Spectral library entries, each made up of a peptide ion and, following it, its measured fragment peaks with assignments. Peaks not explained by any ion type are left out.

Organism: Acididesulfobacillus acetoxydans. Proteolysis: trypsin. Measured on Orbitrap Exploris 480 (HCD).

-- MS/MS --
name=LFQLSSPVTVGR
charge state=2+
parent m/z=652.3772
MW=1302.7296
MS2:
101.07=0.30 [Q immonium];120.08=0.34 [F immonium];175.12=0.24 [y1];232.14=0.09 [y2]
233.17=0.25 [a2];261.16=0.16 [b2];331.21=0.05 [y3];389.22=0.28 [b3]
432.26=0.11 [y4];513.30=0.22 [y10-H2O 2+];628.38=0.41 [y6];643.86=0.06 [precursor-NH3 2+]
715.42=0.40 [y7];784.44=0.07 [y8-H2O];802.45=1.00 [y8];915.53=0.67 [y9]
1026.57=0.10 [y10-NH3];1190.66=0.08 [y11]
Posterior probability: 0.99